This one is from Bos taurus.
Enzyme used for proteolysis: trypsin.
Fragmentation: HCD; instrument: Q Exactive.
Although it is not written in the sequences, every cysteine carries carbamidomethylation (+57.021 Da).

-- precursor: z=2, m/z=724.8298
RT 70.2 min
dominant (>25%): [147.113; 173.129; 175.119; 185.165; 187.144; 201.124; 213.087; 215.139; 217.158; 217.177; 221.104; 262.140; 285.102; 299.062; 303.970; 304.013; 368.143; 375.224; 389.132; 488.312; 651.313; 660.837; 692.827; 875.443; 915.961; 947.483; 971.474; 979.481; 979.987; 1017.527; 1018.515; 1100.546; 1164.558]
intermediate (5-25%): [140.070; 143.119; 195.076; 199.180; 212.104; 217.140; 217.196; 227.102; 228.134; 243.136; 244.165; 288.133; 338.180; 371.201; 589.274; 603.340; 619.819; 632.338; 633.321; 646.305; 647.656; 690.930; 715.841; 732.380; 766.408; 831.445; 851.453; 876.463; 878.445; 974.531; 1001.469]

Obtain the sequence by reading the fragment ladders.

With a charge of 2+, the precursor at m/z 724.8298 amounts to 1447.645 Da as a neutral molecule.

Reading from the C-terminal end, the y series starts at water plus a proton (19.018):
y1 147.113: +128.095 = K
y2 262.140: +115.027 = D
y3 375.224: +113.084 = L/I
y4 488.312: +113.088 = L/I
y5 603.340: +115.028 = D
y6 732.380: +129.040 = E
y7 831.445: +99.065 = V
y8 1017.527: +186.082 = W
y9 1164.558: +147.031 = M(+15.99)
MH+ minus the last y ion: 284.09 = a gap, perhaps H + M(+15.99)

Together the steps give (284.09 Da)M[Oxidation]WVEDLLDK, with each open stretch written as its mass. Read L as L or I.

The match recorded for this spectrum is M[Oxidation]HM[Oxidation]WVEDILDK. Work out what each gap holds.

284.09: M[Oxidation]H, 284.094 by calculation
Its calculated mass is 1447.648 Da, and the precursor gives 1447.645.

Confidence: confident
Matched peaks:
ion	m/z
y1 +K	147.113
y2 +D	262.140
y3 +L	375.224
y4 +I	488.312
y5 +D	603.340
y6 +E	732.380
y7 +V	831.445
y8 +W	1017.527
y9 +M[Oxidation]	1164.558
y10^2+ +H	651.313
b2 +M[Oxidation]H	285.102
b2-64	221.104